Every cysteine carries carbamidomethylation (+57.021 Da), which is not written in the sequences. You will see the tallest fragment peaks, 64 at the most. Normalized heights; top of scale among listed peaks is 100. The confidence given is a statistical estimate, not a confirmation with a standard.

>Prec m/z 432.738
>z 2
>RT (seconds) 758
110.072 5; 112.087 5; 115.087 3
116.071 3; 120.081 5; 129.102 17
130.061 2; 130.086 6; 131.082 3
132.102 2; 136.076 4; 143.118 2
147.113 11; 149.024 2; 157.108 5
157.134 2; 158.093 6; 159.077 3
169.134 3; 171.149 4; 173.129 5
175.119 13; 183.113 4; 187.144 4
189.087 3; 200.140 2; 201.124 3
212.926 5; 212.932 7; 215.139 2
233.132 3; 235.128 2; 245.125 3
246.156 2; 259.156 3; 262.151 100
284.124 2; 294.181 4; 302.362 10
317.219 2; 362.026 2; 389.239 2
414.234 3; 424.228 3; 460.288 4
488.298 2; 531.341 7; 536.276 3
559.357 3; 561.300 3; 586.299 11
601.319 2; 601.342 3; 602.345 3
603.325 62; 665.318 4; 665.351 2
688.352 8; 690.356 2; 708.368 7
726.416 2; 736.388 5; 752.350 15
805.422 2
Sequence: RFLADSR
Confidence in the match: 99%
PTMs: none; Formula: C37H61N13O11; Monoisotopic mass: 863.4613 Da; Matched intensity: 53%; Bonds covered: 5 of 6; Order not shown by the fragments: L3-A4
Peak labels:
112.087: imm R-NH3
120.081: imm F
157.108: y1-H2O
158.093: y1-NH3
175.119: y1
245.125: y2-NH3
262.151: y2
424.228: parent-NH3^2+
488.298: b4
561.300: y5
586.299: b5-NH3
603.325: b5
690.356: b6
708.368: y6

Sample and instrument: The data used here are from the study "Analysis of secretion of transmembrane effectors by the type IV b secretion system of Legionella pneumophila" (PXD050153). Sample: Legionella pneumophila. enzyme=trypsin. The mass spectrometer used was Q Exactive, with HCD as the fragmentation method.